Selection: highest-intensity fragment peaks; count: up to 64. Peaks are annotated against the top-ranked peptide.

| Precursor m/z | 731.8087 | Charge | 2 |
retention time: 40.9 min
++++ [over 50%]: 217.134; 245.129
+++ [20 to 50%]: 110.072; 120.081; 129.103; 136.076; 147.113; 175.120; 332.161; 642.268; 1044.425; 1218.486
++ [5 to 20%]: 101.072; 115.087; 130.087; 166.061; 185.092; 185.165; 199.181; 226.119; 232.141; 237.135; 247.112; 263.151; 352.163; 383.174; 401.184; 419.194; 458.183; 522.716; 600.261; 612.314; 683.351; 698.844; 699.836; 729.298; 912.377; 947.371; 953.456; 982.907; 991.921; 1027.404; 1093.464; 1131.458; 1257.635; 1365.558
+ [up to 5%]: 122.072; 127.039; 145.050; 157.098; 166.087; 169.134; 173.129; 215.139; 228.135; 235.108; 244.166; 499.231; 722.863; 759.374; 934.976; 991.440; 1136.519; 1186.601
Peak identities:
| m/z | ion |
|---|---|
| 458.18 | y4 |
| 642.27 | y6 +PS |
| 729.30 | y7 +S |
| 947.37 | y9 +SM |
| 1044.43 | y10 +P |
| 522.72 | y10^2 |
| 1131.46 | y11 +S |
| 1218.49 | y12 +S |
| 1365.56 | y13 +F |
| 245.13 | b2 +PF |
| 332.16 | b3 +S |
| 419.19 | b4 +S |
| 600.26 | b12^2 |
| 1027.40 | y10-NH3 |
| 401.18 | b4-H2O |
| 217.13 | a2 |
| 157.10 | internal SP-CO |
| 185.09 | internal SP |
| 235.11 | internal FS |
| 110.07 | imm H |
| 120.08 | imm F |
Best match: PFSSPSMSPSHGMN
Match probability: 99%
Elemental formula: C61H91N17O21S2; Calculated mass: 1461.6017 Da; Precursor error: +0.8 ppm; Cleavages seen: 9 of 13; Organism: Homo sapiens; Precursor neutral mass: 1461.603 Da; Residues whose order the peaks leave open: S6-M7, P9-S10, H11-G12, M13-N14

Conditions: Sample species: Homo sapiens. Recorded for this sample: material: bladder tissue; method: LC-MS/MS, Q Exactive HF. Fragment ions were generated by HCD.